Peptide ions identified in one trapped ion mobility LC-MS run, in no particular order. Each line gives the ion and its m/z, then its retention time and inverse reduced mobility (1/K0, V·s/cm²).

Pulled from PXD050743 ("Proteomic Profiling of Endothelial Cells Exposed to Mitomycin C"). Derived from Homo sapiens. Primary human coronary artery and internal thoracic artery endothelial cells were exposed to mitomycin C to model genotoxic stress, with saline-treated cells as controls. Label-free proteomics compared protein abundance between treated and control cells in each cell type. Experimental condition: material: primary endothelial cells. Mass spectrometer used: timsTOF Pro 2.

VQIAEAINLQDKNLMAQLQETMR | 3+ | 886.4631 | 56.8 min | 1.090
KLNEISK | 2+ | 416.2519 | 6.8 min | 0.759
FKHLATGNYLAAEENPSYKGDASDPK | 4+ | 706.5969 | 19.7 min | 0.957
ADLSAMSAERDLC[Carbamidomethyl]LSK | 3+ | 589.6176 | 30.9 min | 0.825
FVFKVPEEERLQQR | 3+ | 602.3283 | 30.1 min | 0.865
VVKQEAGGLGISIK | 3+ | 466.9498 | 22.9 min | 0.773
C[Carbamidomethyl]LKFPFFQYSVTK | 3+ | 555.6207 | 51.8 min | 0.756
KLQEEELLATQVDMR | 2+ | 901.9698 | 32.7 min | 1.088
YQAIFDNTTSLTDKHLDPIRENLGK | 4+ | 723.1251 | 38.4 min | 0.946
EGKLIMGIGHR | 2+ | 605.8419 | 16.1 min | 0.927
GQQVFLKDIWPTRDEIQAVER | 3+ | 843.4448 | 47.7 min | 1.012
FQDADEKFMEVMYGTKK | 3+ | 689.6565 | 34.4 min | 0.908
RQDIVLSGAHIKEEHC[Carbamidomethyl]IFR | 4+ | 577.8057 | 23.5 min | 0.844
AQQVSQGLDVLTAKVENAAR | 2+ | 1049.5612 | 41.2 min | 1.182
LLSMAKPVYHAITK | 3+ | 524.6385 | 24.3 min | 0.829
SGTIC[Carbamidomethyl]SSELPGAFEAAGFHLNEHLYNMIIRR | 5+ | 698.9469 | 56.9 min | 0.903
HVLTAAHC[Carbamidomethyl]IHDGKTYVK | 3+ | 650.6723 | 10.1 min | 0.910
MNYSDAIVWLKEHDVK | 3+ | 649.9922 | 45.8 min | 0.886
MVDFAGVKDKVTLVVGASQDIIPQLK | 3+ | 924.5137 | 58.7 min | 1.121
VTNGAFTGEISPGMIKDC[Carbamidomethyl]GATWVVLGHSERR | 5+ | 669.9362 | 46.5 min | 0.902
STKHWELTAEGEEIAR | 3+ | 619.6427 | 21.4 min | 0.880
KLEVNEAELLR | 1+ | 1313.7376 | 27.5 min | 1.547
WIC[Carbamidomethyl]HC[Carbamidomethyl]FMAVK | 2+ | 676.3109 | 27.7 min | 0.988
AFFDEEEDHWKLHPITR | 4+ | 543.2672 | 36.0 min | 0.818
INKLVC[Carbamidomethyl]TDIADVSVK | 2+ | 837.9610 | 31.0 min | 1.067